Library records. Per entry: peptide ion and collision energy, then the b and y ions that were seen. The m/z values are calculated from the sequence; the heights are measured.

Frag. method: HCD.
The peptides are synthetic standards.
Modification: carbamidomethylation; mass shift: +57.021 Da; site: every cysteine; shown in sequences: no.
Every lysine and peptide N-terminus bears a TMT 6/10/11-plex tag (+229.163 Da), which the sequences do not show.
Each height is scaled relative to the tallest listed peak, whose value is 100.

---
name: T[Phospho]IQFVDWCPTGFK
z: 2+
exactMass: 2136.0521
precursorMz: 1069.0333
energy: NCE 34
ms2:
  376.276: 55  # y1
  411.184: 29  # b1
  523.344: 12  # y2
  524.268: 3  # b2
  580.366: 36  # y3
  652.327: 18  # b3
  778.466: 100  # y5
  799.395: 7  # b4
  898.464: 12  # b5
  938.497: 39  # y6
  1013.491: 14  # b6
  1124.576: 52  # y7
  1239.603: 30  # y8
  1338.671: 16  # y9
  1359.601: 5  # b8
  1485.740: 14  # y10
  1613.798: 7  # y11
  1726.882: 5  # y12

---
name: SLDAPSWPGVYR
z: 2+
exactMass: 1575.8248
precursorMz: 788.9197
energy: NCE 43
ms2:
  175.119: 43  # y1
  317.202: 40  # b1
  338.182: 13  # y2
  430.286: 14  # b2
  437.251: 4  # y3
  545.313: 100  # b3
  591.325: 29  # y5
  616.350: 35  # b4
  713.403: 10  # b5
  777.404: 7  # y6
  800.435: 23  # b6
  864.436: 6  # y7
  961.489: 18  # y8
  986.514: 5  # b7
  1032.526: 59  # y9

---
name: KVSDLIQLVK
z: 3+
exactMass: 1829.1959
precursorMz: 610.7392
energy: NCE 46
ms2:
  294.218: 3  # b1²⁺
  343.752: 2  # b2²⁺
  376.276: 26  # y1
  387.268: 4  # b3²⁺
  444.781: 100  # b4²⁺
  475.344: 16  # y2
  501.323: 17  # b5²⁺
  557.865: 7  # b6²⁺
  587.428: 5  # b1
  588.428: 10  # y3
  621.895: 7  # b7²⁺
  622.395: 4  # y9²⁺
  686.497: 1  # b2
  716.487: 5  # y4
  829.571: 1  # y5
  888.555: 14  # b4
  1001.640: 4  # b5
  1114.724: 2  # b6
  1242.782: 1  # b7

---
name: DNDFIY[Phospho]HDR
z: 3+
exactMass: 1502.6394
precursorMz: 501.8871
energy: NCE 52
ms2:
  175.119: 57  # y1
  214.106: 7  # y3²⁺
  290.146: 20  # y2
  335.621: 1  # y4²⁺
  345.197: 43  # b1
  427.205: 11  # y3
  459.240: 37  # b2
  574.267: 100  # b3
  670.234: 8  # y4
  721.335: 3  # b4
  783.319: 2  # y5

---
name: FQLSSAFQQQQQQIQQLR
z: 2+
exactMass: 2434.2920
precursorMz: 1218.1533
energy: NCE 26
ms2:
  175.119: 100  # y1
  288.203: 28  # y2
  377.239: 58  # b1
  416.262: 49  # y3
  505.297: 85  # b2
  544.320: 88  # y4
  618.381: 89  # b3
  657.404: 36  # y5
  705.413: 72  # b4
  785.463: 46  # y6
  792.445: 50  # b5
  863.482: 65  # b6
  913.521: 42  # y7
  1010.551: 54  # b7
  1030.038: 7  # y17²⁺
  1041.580: 39  # y8
  1138.609: 49  # b8
  1169.639: 33  # y9
  1266.668: 25  # b9
  1297.697: 25  # y10
  1394.727: 15  # b10
  1425.756: 18  # y11
  1522.785: 11  # b11
  1572.824: 17  # y12
  1643.861: 8  # y13
  1650.844: 8  # b12
  1730.893: 8  # y14

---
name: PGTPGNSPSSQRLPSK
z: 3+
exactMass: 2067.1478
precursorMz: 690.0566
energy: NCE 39
ms2:
  280.684: 13  # y3²⁺
  376.276: 20  # y1
  384.244: 20  # b2
  463.308: 13  # y2
  485.292: 67  # b3
  560.361: 100  # y3
  614.864: 13  # y9²⁺
  639.366: 7  # b5
  658.380: 7  # y10²⁺
  673.445: 33  # y4
  698.363: 27  # b12²⁺
  753.409: 13  # b6
  792.439: 87  # y13²⁺
  840.441: 20  # b7
  842.963: 7  # y14²⁺
  871.473: 13  # y15²⁺